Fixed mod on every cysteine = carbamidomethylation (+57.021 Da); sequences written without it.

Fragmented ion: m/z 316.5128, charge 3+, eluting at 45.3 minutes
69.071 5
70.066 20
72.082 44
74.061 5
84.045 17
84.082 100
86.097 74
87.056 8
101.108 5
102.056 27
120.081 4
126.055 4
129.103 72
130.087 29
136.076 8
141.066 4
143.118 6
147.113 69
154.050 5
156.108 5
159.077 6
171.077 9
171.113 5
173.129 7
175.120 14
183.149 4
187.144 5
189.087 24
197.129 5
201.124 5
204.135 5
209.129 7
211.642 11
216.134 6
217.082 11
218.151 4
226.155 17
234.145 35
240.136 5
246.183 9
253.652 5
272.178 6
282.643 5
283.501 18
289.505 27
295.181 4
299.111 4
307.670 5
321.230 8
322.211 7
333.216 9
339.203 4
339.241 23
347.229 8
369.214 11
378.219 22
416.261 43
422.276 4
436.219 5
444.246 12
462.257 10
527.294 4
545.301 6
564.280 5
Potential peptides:
1. KPLM(ox)ESVK | 0.99
Precursor mass error: +0.9 ppm | Matched intensity: 60% | Protein: ATP-dependent 6-phosphofructokinase subunit beta (PFK2, P16862) | Residues: 529-536 | Precursor neutral mass: 946.517 Da
Peak labels: 147.113 y1; 74.061 y1^2+; 246.183 y2; 333.216 y3; 462.257 y4; 226.155 b2; 339.241 b3; 129.103 y1-H2O; 130.087 y1-NH3; 444.246 y4-H2O; 209.129 b2-NH3; 321.230 b3-H2O; 322.211 b3-NH3; 422.276 b4-CH4SO; 101.108 a1; 295.181 parent-CH4SO^3+; 70.066 imm P; 72.082 imm V; 84.045 imm E-H2O; 84.082 imm K-NH3; 86.097 imm L/I; 102.056 imm E

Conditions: Sample: Saccharomyces cerevisiae. The sample: treatment: anti-FLAG pull-down (bait Xrn1-FLAG); extract: SDS-PAGE in-gel tryptic digest. Enzyme: trypsin. The mass spectrometer used was Q Exactive, with HCD as the fragmentation method.